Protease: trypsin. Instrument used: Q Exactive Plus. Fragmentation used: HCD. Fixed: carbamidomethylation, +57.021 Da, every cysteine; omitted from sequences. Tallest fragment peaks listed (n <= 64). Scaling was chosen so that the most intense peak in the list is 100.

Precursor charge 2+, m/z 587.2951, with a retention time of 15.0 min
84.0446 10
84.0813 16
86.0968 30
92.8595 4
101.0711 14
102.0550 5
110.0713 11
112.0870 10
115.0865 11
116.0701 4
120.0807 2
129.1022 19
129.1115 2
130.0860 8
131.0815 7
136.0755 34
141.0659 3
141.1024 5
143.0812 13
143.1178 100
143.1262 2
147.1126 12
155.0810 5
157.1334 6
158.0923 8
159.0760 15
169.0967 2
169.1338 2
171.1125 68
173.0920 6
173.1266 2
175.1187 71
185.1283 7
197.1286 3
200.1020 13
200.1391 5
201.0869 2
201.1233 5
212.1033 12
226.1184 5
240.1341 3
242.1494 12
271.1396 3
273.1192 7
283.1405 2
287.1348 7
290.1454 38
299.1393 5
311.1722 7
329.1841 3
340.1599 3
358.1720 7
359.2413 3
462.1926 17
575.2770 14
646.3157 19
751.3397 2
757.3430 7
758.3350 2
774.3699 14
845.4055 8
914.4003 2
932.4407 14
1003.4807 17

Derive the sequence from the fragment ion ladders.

Precursor at m/z 587.2951 and 2+, hence neutral mass 1172.576 Da.

y ions, from the C-terminus, starting at water plus a proton (19.018):
y1 175.1187: +156.1009 = R
y2 290.1454: +115.0267 = D
y4 462.1926: +172.0472 = a gap that may be D + G (this step gives no order)
y5 575.2770: +113.0844 = L/I
y6 646.3157: +71.0387 = A
y7 774.3699: +128.0542 = Q
y8 845.4055: +71.0356 = A
y9 932.4407: +87.0352 = S
y10 1003.4807: +71.0400 = A
Whole peptide (MH+) minus the last y ion: 170.10 = a gap that may be A + V, or G + L/I (this step gives no order)

From a start of one proton (1.007), the b ions read from the N-terminal end:
b2 171.1125: +170.1052 = a gap that may be A + V, or G + L/I (this step gives no order)
b3 242.1494: +71.0369 = A
b4 329.1841: +87.0347 = S

Result: {170.1052}ASAQAL{172.0472}DR, incomplete where a mass is shown. I and L are not distinguished.

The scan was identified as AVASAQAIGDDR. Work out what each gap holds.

- AV: calculated 170.106, observed 170.1052
- GD: calculated 172.048, observed 172.0472
Whole peptide: calculated 1172.579 Da, measured 1172.576.

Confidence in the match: 99%
Interpreted peaks: imm Q-17 (84.0446), imm L/I (86.0968), imm Q (101.0711), imm R-17 (112.0870), imm R (129.1115), internal AS-28 (131.0815), internal AS-18 (141.0659), a2 (143.1178), internal AI-28 (157.1334), y1-17 (158.0923), internal AS (159.0760), b2 (171.1125), y1 (175.1187), internal AI (185.1283), internal AQ (200.1020), b3 (242.1494), internal AQA (271.1396), y2-17 (273.1192), internal SAQ (287.1348), y2 (290.1454), b4-18 (311.1722), b4 (329.1841), internal ASAQ (358.1720), y4 (462.1926), y5 (575.2770), y6 (646.3157), y7-17 (757.3430), y7 (774.3699), y8 (845.4055), y9 (932.4407), y10 (1003.4807)